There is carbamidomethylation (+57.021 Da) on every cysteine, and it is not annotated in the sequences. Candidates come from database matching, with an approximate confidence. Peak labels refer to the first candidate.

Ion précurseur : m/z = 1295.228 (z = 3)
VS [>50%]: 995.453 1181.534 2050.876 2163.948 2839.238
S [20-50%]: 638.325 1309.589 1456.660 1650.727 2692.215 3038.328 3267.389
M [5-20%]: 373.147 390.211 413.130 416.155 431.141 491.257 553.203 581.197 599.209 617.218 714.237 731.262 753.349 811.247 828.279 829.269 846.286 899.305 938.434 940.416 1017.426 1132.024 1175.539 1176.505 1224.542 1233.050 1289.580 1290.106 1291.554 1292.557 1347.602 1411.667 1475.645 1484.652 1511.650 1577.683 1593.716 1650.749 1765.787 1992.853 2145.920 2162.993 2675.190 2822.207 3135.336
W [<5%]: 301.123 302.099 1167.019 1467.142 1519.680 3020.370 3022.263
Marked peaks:
* 302.099 = b3
* 373.147 = internal GEW
* 390.211 = y4
* 413.130 = b4-H2O
* 416.155 = internal WND
* 431.141 = b4
* 491.257 = y5
* 599.209 = b5-H2O
* 617.218 = b5
* 638.325 = y6
* 714.237 = b6-NH3
* 731.262 = b6
* 753.349 = y7
* 828.279 = b7-H2O
* 829.269 = b7-NH3
* 846.286 = b7
* 899.305 = b8-H2O
* 938.434 = y9
* 940.416 = y17++
* 995.453 = y10
* 1017.426 = y19-NH3++
* 1132.024 = y21++
* 1167.019 = y22-NH3++
* 1175.539 = y22++
* 1181.534 = y11
* 1224.542 = y23-NH3++
* 1233.050 = y23++
* 1289.580 = y24++
* 1292.557 = y12-NH3
* 1309.589 = y12
* 1456.660 = y13
* 1475.645 = y27-NH3++
* 1519.680 = y28++
* 1593.716 = y14
* 1650.749 = y15
* 1765.787 = y16
* 2050.876 = y19
* 2145.920 = y20-H2O
* 2163.948 = y20
* 2675.190 = y25-NH3
* 2692.215 = y25
* 2822.207 = y26-NH3
* 2839.238 = y26
* 3020.370 = y28-H2O
* 3038.328 = y28
* 3135.336 = y29-H2O
* 3267.389 = y30
Match: EDGEWNDAQFNLDSVLGNNDGHFQWGGQDFTGSAR
Est. probability: 99%
PTMs: none
Chemical formula: C167H231N49O60
Calculated mass: 3882.6531 Da
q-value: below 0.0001
Protein match: Cyanovirin-N domain-containing protein (SMACR_00708, A0A8S8ZT63)
Residues: 28-62
Taxon: Sordaria macrospora

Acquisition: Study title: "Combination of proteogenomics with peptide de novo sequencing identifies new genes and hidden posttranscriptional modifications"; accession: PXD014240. The sample derives from Sordaria macrospora. Sample conditions: strain: R19027 (wild type); genotype: wild type; genome: PRJNA391581; material: mycelium; time: 7 days; medium: BMM liquid medium; method: trypsin digestion, pH 8. Digestion of the proteins employed trypsin.